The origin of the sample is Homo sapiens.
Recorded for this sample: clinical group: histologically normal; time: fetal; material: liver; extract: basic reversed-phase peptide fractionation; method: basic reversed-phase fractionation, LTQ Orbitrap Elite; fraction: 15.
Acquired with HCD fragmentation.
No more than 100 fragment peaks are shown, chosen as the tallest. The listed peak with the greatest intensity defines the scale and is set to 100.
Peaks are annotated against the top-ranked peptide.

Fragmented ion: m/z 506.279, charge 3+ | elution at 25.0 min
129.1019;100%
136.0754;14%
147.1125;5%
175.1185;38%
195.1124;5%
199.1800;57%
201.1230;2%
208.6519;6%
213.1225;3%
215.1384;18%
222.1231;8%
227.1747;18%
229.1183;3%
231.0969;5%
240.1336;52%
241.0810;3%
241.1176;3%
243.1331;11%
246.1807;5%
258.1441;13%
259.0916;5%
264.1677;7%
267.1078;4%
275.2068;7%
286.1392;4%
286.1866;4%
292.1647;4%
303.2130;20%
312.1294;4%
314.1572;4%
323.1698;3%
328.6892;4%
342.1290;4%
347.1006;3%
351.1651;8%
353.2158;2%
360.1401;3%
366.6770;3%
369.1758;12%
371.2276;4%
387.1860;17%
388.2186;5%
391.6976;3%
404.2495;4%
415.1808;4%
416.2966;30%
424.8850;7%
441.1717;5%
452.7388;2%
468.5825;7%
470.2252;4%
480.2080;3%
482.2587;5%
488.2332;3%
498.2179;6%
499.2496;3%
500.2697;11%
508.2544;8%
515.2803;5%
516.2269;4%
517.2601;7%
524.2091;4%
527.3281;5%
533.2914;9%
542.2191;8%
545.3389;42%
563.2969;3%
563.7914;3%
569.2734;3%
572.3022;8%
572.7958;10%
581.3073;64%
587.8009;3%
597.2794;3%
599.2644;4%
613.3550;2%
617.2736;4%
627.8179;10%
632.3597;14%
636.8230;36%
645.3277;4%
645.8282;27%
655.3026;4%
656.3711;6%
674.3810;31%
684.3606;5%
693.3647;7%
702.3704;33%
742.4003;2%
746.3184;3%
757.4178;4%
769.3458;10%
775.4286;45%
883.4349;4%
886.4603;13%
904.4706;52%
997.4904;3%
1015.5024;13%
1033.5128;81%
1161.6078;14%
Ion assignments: 175.1185 = y1 +R, 303.2130 = y2 +K, 416.2966 = y3 +L, 208.6519 = y3++, 545.3389 = y4 +E, 674.3810 = y5 +E, 775.4286 = y6 +T, 388.2186 = y6++, 904.4706 = y7 +E, 452.7388 = y7++, 1033.5128 = y8 +E, 517.2601 = y8++, 1161.6078 = y9 +K, 581.3073 = y9++, 645.8282 = y10++ +E, 702.3704 = y11++ +L, 468.5825 = y11+++, 227.1747 = b2 +IL, 613.3550 = b5 +EKE, 742.4003 = b6 +E, 286.1866 = y2-NH3, 527.3281 = y4-H2O, 264.1677 = y4-H2O++, 656.3711 = y5-H2O, 328.6892 = y5-H2O++, 757.4178 = y6-H2O, 886.4603 = y7-H2O, 1015.5024 = y8-H2O, 508.2544 = y8-H2O++, 572.3022 = y9-H2O++, 572.7958 = y9-NH3++, 636.8230 = y10-H2O++, 693.3647 = y11-H2O++, 199.1800 = a2, 500.2697 = prec-H2O+++, 215.1384 = int LE-CO, 231.0969 = int ET, 240.1336 = int EK-H2O, 241.0810 = int EE-H2O, 243.1331 = int LE, 258.1441 = int EK, 259.0916 = int EE, 342.1290 = int EET-H2O, 353.2158 = int LEK-H2O, 360.1401 = int EET, 369.1758 = int EKE-H2O, 371.2276 = int LEK, 387.1860 = int EKE, 488.2332 = int KEET, 516.2269 = int EKEE
Peptide: ILEKEETEELKR - secure, 99%
PTMs: none
Chemical formula: C65H113N17O24
Calculated monoisotopic mass: 1515.8144 Da
Bond coverage: 11 of 11
From protein: X-ray repair cross-complementing protein 6 (XRCC6, P12956)
Taxon: Homo sapiens